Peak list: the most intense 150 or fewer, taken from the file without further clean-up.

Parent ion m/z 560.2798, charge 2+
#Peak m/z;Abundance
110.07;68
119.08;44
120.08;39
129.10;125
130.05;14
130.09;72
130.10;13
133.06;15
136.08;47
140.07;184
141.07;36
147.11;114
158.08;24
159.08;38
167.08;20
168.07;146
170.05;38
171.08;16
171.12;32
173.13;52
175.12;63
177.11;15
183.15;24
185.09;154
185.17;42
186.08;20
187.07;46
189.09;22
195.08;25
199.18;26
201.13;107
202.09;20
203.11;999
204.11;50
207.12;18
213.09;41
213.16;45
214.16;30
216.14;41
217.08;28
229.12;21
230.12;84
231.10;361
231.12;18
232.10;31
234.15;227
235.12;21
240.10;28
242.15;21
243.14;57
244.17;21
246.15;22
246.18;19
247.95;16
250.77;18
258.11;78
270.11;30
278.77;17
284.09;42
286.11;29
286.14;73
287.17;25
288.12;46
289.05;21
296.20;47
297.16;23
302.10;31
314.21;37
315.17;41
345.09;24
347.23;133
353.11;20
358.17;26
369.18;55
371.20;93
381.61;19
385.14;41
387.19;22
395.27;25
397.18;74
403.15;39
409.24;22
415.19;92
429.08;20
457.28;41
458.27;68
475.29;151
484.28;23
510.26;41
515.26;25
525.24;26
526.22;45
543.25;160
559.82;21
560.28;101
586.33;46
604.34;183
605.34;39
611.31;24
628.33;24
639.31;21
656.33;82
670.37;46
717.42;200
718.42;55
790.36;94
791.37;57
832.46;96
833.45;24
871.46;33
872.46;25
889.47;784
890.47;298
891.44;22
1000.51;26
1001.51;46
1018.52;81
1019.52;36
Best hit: TEGDLEQISK
ID confidence: 99%
Could also be: none in contention
Modified residues: none | Formula: C46H78N12O20 | Matched intensity: 66% | Bond coverage: 9 of 9 | Source protein: Protein krasavietz (kra, Q9VNE2) | Protein positions: 42-51 | Stretches of unproven order: none
Ions assigned:
- 147.11: y1
- 234.15: y2
- 347.23: y3
- 475.29: y4
- 604.34: y5
- 717.42: y6
- 832.46: y7
- 889.47: y8
- 1018.52: y9
- 231.10: b2
- 288.12: b3
- 403.15: b4
- 129.10: y1-H2O
- 130.09: y1-NH3
- 216.14: y2-H2O
- 457.28: y4-H2O
- 458.27: y4-NH3
- 586.33: y5-H2O
- 871.46: y8-H2O
- 1000.51: y9-H2O
- 213.09: b2-H2O
- 270.11: b3-H2O
- 385.14: b4-H2O
- 203.11: a2
- 159.08: internal EG-CO
- 173.13: internal IS-CO
- 187.07: internal EG
- 201.13: internal IS
- 214.16: internal QI-CO
- 229.12: internal DL
- 230.12: internal EQ-CO
- 240.10: internal EQ-H2O
- 242.15: internal QI
- 243.14: internal LE
- 258.11: internal EQ
- 284.09: internal EGD-H2O
- 286.14: internal GDL
- 302.10: internal EGD
- 358.17: internal DLE
- 371.20: internal LEQ
- 415.19: internal EGDL
- 484.28: internal LEQI
- 204.11: a2 iso1
- 232.10: b2 iso1
- 605.34: y5 iso1
- 833.45: y7 iso1
- 890.47: y8 iso1
- 1019.52: y9 iso1

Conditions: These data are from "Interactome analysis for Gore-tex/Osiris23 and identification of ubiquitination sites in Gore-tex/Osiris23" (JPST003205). The biological source of the sample is Drosophila melanogaster. Sample conditions: strain: Schneider 2 (S2) cells; material: cultured cells; medium: Sf-900II serum-free medium. Digestion enzyme: trypsin.